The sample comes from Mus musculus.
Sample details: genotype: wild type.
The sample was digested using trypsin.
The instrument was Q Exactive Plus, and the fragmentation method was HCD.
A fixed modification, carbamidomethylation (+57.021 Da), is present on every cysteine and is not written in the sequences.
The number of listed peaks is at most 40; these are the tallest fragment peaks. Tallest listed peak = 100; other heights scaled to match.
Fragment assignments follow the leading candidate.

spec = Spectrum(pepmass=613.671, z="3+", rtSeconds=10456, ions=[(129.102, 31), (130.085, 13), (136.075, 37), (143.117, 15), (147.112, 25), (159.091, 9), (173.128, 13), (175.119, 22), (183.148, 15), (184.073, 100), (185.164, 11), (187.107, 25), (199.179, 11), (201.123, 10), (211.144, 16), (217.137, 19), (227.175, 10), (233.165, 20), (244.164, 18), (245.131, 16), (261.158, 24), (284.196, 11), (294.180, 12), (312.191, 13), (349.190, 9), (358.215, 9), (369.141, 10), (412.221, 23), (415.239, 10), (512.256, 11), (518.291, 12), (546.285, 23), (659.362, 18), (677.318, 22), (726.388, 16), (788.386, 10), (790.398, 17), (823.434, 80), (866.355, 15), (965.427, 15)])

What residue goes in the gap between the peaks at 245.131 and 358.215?
The peaks are 113.084 apart, matching leucine or isoleucine (L/I) with residue mass 113.084.

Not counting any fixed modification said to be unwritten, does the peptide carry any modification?
Modifications to report: none.

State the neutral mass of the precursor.
1837.991 Da, obtained as 3 × (m/z − 1.00728).

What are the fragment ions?
y1-H2O = 129.102; y1-NH3 = 130.085; immonium Y = 136.075; y1 = 147.112; a2 = 217.137; b2 = 245.131; int. GLL = 284.196; int. PLT-H2O = 294.180; int. PLT = 312.191; y3 = 349.190; b3 = 358.215; y7 2+ = 412.221; int. MGLL = 415.239; y4 = 512.256; b6 = 677.318; y6 = 726.388; b7 = 790.398; y7 = 823.434

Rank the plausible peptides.
MLLMMGLLLPLTYAMK
Confidence in the match: confident

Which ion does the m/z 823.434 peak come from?
m/z 823.434 represents y7, namely the last 7 residues (PLTYAMK), charge 1+.